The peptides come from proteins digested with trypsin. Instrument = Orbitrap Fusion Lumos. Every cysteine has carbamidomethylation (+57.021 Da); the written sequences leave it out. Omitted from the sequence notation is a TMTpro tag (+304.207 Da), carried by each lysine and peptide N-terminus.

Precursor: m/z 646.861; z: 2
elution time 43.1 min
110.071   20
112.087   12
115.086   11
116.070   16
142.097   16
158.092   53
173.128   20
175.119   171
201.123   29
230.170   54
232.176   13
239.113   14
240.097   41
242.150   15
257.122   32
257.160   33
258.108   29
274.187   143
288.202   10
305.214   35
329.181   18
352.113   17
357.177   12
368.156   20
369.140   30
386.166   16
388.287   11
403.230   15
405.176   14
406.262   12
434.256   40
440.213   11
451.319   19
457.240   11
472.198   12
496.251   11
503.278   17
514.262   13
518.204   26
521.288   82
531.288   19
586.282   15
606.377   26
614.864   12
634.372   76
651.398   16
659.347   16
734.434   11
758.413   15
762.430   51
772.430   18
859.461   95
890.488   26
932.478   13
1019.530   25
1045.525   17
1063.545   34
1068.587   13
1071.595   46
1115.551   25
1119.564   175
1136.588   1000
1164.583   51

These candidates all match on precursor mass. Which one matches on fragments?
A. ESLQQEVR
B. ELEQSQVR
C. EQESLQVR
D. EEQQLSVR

Final answer: A, ESLQQEVR.

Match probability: 0.99
Ions assigned: 112.09 -> immonium R-NH3, 158.09 -> y1-NH3, 175.12 -> y1, 257.16 -> y2-NH3, 274.19 -> y2, 305.21 -> cleaved tag, 329.18 -> int. SLQ, 357.18 -> int. QEV, 368.16 -> int. QQE-H2O, 386.17 -> int. QQE, 403.23 -> y3, 406.26 -> a1, 434.26 -> b1, 457.24 -> int. SLQQ, 503.28 -> b2-H2O, 514.26 -> y4-NH3, 521.29 -> b2, 531.29 -> y4, 606.38 -> a3, 634.37 -> b3, 659.35 -> y5, 734.43 -> a4, 762.43 -> b4, 772.43 -> y6, 859.46 -> y7, 890.49 -> b5, 1019.53 -> b6